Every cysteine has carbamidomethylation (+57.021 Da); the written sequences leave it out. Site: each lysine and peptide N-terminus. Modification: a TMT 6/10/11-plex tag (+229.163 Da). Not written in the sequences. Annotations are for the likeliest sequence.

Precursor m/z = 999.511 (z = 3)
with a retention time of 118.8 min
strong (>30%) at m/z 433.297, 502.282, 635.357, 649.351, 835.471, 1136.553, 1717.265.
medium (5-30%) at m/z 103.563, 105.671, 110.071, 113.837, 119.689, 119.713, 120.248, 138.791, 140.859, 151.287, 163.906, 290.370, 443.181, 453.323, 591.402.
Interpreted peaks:
649.351  b4
433.297  y2
835.471  y6
502.282  b3
635.357  y4
1136.553  b9
110.071  imm(H)
ID: NSAFPTGTMVVASSGWTTHSISDGK, 90%
Mods: only the fixed ones
Elemental formula: C125[13C]8H208N32[15N]2O42S
Explained intensity: 53%
Backbone bonds with an ion: 6 of 24
Protein's organism: Felis catus
Order taken from the database: N1-A3, P5-M9, V10-H19, S20-I21, S22-D23, G24-K25

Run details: The biological material was derived from Felis catus. Experimental condition: material: kidney medulla. Cleaved with trypsin. The instrument in this experiment was Orbitrap Fusion Lumos.